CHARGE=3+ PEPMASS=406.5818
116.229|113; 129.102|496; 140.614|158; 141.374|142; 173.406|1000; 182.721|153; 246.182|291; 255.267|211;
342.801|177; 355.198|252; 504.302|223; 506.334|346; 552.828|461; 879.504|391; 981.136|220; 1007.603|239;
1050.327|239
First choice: LPKELMLFVK - 0.99
Formula: C59H100N12O13S
Calculated mass: 1216.7254 Da
Error: -1.5 ppm
Backbone bonds with an ion: 5 of 9
Measured neutral mass: 1216.724 Da
Residues the ladder does not order: E4-M6, L7-F8, V9-K10
Annotation:
246.182: y2
506.334: y4
879.504: y7
1007.603: y8
504.302: y8²⁺
552.828: y9²⁺
129.102: y1-H2O
355.198: int PKE

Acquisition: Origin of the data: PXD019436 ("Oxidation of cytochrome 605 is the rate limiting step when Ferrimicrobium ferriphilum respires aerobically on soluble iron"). The sample is from Ferrimicrobium acidiphilum DSM 19497. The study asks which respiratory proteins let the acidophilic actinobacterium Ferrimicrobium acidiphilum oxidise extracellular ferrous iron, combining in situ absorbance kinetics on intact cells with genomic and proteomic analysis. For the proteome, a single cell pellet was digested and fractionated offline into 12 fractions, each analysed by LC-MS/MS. Sample conditions: strain: DSM 19497; material: cells. The protein sample was treated with trypsin for digestion. Spectra were acquired by HCD fragmentation; the instrument was Orbitrap Fusion.